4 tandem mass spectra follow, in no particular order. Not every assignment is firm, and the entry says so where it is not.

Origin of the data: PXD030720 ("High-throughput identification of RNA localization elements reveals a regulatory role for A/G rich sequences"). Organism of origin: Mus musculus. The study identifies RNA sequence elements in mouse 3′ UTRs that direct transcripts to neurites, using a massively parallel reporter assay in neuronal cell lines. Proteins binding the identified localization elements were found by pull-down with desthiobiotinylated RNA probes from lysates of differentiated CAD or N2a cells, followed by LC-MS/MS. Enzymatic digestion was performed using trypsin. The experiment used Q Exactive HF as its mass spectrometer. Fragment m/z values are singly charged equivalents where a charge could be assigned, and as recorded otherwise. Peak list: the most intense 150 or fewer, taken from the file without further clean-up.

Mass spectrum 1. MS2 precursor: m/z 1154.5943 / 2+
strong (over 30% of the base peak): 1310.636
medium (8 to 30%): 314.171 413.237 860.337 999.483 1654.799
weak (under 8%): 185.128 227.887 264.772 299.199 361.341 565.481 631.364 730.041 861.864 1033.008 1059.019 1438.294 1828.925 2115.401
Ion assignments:
ion	m/z
y(8)	999.48
y(11) +PVD	1310.64
y(15)	1654.80
b(2) +AI	185.13
b(3) +E	314.17
b(4) +V	413.24
Best hit: AIEVLQSSGLPVDGFYTQEVR (0.90)
PTMs: none | Calculated mass: 2307.1747 Da | Precursor mass error: -0.3 ppm | Backbone bonds with an ion: 6 of 20 | Neutral mass: 2307.174 Da | Residues whose order the peaks leave open: A1-I2, L5-Q6, S7-L10, P11-D13, G14-R21

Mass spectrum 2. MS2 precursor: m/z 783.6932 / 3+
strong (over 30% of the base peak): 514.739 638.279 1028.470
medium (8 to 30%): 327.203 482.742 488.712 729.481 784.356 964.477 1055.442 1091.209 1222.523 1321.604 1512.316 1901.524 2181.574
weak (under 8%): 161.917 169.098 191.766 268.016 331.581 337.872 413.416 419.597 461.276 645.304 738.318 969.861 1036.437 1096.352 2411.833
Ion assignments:
ion	m/z
y(9)	1028.47
y(9) 2+	514.74
b(13)	1222.52
b(14) +V	1321.60
y(3)-CH4SO	327.20
y(9)-CH4SO	964.48
y(9)-CH4SO 2+	482.74
b(11)-H2O	1036.44
int PA	169.10
int PPAEQD	638.28
Best hit: SHVEDGDVAGSPAVPPAEQDPM[Oxidation]K (0.60); else something unlisted (0.40)
Neutral mass: 2348.058 Da

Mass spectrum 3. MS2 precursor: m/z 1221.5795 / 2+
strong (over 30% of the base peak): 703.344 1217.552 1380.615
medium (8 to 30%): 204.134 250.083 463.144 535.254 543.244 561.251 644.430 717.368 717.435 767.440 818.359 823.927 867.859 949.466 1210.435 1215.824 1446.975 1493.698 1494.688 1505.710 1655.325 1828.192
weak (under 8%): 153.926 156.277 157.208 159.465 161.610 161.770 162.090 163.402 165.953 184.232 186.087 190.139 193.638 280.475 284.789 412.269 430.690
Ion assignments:
ion	m/z
y(2) +GK	204.13
y(5) +AME	535.25
y(7) +PA	703.34
y(8) +D	818.36
y(13)	1217.55
y(14) +Y	1380.62
y(15) +I	1493.70
b(6)	561.25
b(9) +IQF	949.47
b(6)-H2O	543.24
Best hit: SSTGDIIQFIYGGDGLDPAAMEGK (0.90)
PTMs: none | Calculated mass: 2441.1421 Da | Precursor mass error: +1.0 ppm | Backbone bonds with an ion: 8 of 23 | Neutral mass: 2441.144 Da | Residues whose order the peaks leave open: S1-I6, I7-F9, G12-L16, P18-A19, A20-E22, G23-K24

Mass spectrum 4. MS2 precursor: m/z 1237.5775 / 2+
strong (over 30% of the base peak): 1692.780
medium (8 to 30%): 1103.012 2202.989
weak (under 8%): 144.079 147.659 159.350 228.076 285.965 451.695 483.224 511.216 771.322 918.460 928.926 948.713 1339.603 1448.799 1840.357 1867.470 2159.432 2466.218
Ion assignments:
ion	m/z
y(8)	918.46
y(11) +YEE	1339.60
y(14) +PQQ	1692.78
y(18)	2202.99
int PSYY	511.22
Best hit: SAIPSYYPQQYEETLSNQAER (0.60); else something unlisted (0.40)
Neutral mass: 2473.140 Da